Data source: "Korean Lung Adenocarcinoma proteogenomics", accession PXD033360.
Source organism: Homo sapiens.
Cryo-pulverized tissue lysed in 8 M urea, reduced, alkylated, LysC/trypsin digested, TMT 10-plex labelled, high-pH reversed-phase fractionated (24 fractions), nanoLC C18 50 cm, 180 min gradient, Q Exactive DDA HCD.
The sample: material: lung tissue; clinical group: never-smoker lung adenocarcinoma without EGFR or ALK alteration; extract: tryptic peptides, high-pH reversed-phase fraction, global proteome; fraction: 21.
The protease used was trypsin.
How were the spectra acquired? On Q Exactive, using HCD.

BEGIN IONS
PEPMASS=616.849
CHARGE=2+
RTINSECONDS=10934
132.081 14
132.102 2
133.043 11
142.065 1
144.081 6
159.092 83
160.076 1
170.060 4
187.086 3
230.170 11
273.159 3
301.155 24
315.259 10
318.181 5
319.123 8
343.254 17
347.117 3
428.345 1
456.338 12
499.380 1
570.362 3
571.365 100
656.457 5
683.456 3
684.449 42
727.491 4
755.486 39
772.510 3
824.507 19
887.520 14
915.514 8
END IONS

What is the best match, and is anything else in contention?
(+229.16)-LLDIAC(+57.02)WI
Assignment confidence: very high

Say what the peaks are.
571.365  b3
159.092  imm W
684.449  b4
755.486  b5
343.254  b1
887.520  a6
456.338  b2
230.170  intact tag
133.043  imm C(cam)
315.259  a1
915.514  b6
319.123  internal C(+57.02)W-CO
318.181  y2
656.457  a4
727.491  a5
347.117  internal C(+57.02)W
132.102  y1
428.345  a2

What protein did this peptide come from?
Cathepsin D (CTSD, P07339), residues 112 to 119.

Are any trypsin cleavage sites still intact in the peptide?
No.

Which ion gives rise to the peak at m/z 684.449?
m/z 684.449 is due to b4, that is, the first 4 residues (LLDI), charge 1+.